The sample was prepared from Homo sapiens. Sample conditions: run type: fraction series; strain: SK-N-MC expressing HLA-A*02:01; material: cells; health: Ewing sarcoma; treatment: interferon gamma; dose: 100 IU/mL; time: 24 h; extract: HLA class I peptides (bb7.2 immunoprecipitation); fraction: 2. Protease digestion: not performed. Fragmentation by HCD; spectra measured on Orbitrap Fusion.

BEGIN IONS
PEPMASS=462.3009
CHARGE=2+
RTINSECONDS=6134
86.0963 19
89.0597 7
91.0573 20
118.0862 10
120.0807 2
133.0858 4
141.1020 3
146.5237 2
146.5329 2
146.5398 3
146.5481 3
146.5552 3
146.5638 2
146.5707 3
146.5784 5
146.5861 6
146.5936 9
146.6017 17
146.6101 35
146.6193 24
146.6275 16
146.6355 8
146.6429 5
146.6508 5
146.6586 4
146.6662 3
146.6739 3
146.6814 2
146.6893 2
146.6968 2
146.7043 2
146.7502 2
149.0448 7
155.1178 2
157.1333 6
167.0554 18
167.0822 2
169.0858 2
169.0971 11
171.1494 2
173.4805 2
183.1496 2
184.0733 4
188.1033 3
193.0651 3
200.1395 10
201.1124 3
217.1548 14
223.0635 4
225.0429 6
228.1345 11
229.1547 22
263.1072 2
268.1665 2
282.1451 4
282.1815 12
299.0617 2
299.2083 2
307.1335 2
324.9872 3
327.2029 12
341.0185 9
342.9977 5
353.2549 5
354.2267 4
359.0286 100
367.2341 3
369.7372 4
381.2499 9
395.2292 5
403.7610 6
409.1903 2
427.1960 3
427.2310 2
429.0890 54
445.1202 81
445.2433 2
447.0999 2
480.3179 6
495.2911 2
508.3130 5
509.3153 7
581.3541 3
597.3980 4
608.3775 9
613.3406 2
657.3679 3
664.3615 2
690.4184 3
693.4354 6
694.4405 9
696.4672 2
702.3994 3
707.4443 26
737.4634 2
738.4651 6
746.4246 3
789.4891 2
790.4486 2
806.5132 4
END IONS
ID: NLVPALVVV
Posterior probability: 99%
Formula: C44H78N10O11
Theoretical neutral mass: 922.5852 Da
Precursor mass error: +2.3 ppm
Cleavages seen: 6 of 8
Source protein: Trafficking protein particle complex subunit 11 (TRAPPC11, Q7Z392)
Protein positions: 91-99
Order not fixed by the main ion series: N1-L2, P4-A5
Matched peaks:
86.0963	imm(L/I)
118.0862	y1
200.1395	a2
217.1548	y2
228.1345	b2
299.2083	a3
327.2029	b3
495.2911	b5
597.3980	y6
608.3775	b6
690.4184	b7-17
696.4672	y7
707.4443	b7
789.4891	b8-17
806.5132	b8